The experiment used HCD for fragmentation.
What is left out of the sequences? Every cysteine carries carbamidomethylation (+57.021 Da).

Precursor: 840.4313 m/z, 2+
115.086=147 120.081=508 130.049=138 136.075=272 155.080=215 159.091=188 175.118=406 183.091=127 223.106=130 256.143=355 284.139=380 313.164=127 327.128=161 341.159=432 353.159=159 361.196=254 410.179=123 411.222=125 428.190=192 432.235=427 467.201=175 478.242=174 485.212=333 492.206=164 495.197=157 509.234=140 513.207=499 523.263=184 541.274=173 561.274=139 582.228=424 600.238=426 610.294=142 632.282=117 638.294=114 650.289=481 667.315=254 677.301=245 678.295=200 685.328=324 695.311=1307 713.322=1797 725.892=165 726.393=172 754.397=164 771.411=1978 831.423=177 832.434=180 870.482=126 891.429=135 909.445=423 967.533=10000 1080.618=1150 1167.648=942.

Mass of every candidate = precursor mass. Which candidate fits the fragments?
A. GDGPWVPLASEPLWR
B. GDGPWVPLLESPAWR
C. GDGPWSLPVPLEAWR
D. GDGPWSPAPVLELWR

Pick C, GDGPWSLPVPLEAWR.

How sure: 99%
Assignments:
155.080 → internal GP
159.091 → immonium W
175.118 → y1
256.143 → internal PW-CO
284.139 → internal PW
327.128 → b4
341.159 → internal GPW
361.196 → y2
411.222 → internal PLEA
428.190 → internal GPWS
432.235 → y3
485.212 → a5
495.197 → b5-H2O
513.207 → b5
561.274 → y4
582.228 → b6-H2O
600.238 → b6
685.328 → a7
695.311 → b7-H2O
713.322 → b7
725.892 → y12++
726.393 → y12++ isotope
754.397 → y13++
771.411 → y6
831.423 → p-H2O++
870.482 → y7
891.429 → b9-H2O
909.445 → b9
967.533 → y8
1080.618 → y9
1167.648 → y10